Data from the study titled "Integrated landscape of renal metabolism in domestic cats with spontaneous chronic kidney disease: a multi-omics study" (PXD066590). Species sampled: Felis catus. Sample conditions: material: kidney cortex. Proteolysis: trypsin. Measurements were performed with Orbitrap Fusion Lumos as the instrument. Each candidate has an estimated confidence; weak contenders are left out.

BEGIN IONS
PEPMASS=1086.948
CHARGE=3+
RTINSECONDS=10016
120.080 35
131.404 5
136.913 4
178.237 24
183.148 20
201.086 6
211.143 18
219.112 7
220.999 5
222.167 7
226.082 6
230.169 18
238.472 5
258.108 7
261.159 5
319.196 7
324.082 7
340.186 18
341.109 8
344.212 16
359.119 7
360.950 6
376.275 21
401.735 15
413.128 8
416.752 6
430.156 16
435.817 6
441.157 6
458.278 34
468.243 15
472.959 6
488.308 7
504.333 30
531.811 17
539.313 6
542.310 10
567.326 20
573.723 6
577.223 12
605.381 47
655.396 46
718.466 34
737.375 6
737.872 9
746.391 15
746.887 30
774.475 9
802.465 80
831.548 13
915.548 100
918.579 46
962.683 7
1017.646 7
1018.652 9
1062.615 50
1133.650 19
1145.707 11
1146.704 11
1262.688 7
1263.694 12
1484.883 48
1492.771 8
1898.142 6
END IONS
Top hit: [+229.1629]-NPTLFIFAENDAVIPLEQVSLLTQK[+229.1629] (prob. 0.99)
PTMs: a TMT 6/10/11-plex tag on the N-terminus and a TMT 6/10/11-plex tag on K25
Elemental formula: C145[13C]8H246N32[15N]2O43
Calculated mass: 3257.8317 Da
Cleavages seen: 17 of 24
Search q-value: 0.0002
Protein: Carboxymethylenebutenolidase homolog (CMBL, A0ABI7ZC23)
Taxon: Felis catus
Neutral mass: 3257.822 Da
Order not fixed by the main ion series: P2-T3, N10-I14, P15-E17
Fragment matches: {"376.275": "y1", "504.333": "y2", "605.381": "y3", "718.466": "y4", "831.548": "y5", "918.579": "y6", "1017.646": "y7", "1145.707": "y8", "1484.883": "y11", "344.212": "b1", "542.310": "b3", "655.396": "b4", "802.465": "b5", "915.548": "b6", "1062.615": "b7", "1133.650": "b8", "1262.688": "b9", "183.148": "internal IP-CO", "201.086": "internal AE", "211.143": "internal IP", "219.112": "internal FA", "258.108": "internal EQ", "261.159": "internal LF", "340.186": "internal PLE", "341.109": "internal END-H2O", "359.119": "internal END", "430.156": "internal AEND", "468.243": "internal PLEQ", "120.080": "Imm-F", "230.169": "whole tag", "1018.652": "y7 M+1", "1146.704": "y8 M+1"}